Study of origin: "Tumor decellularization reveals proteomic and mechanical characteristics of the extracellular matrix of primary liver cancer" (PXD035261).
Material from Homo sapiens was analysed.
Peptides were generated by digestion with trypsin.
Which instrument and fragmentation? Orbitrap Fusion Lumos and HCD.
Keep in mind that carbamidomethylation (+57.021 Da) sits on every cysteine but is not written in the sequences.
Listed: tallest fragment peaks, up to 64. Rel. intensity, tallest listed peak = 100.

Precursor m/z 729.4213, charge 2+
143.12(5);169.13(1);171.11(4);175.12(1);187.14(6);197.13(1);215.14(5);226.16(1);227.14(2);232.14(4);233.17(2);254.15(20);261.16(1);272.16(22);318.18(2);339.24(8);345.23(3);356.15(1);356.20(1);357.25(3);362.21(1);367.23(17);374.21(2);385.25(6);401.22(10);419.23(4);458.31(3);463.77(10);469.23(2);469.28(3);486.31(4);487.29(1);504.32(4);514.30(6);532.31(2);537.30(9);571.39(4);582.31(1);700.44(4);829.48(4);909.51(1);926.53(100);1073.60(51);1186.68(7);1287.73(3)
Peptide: GLTIFPEELIIGR (99%)
Mods: none; Chemical formula: C68H112N16O19; Monoisotopic mass: 1456.8290 Da; Error: -0.6 ppm; Matched intensity: 89%; Species: Homo sapiens
Peak labels: 143.12 = a2, 171.11 = b2, 175.12 = y1, 187.14 = int. LT-28, 197.13 = int. LT-18, 215.14 = int. LT, 232.14 = y2, 233.17 = int. IF-28, 254.15 = b3-18, 261.16 = int. IF, 272.16 = b3, 345.23 = y3, 356.15 = int. PEE, 357.25 = a4, 362.21 = int. TIF, 367.23 = b4-18, 385.25 = b4, 458.31 = y4, 463.77 = y8(2+), 469.23 = int. PEEL, 504.32 = a5, 514.30 = b5-18, 532.31 = b5, 537.30 = y9(2+), 571.39 = y5, 582.31 = int. PEELI, 700.44 = y6, 829.48 = y7, 909.51 = y8-17, 926.53 = y8, 1073.60 = y9, 1186.68 = y10, 1287.73 = y11